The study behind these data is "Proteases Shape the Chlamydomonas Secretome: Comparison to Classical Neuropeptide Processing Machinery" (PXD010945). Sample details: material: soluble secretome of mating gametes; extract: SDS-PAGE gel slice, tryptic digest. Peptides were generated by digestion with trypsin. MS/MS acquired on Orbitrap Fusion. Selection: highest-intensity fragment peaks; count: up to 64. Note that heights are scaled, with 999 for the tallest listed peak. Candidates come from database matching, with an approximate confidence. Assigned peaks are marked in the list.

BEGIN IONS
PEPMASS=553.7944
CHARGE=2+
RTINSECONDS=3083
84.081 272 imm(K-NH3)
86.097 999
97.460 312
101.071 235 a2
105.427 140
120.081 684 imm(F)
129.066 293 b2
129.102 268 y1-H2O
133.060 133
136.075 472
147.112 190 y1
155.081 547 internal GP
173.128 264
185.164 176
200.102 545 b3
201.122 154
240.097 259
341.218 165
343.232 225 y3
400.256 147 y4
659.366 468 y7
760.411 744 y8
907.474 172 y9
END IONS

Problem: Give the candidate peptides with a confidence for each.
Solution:
1. GAAFTTSAGPVK (confidence 99%)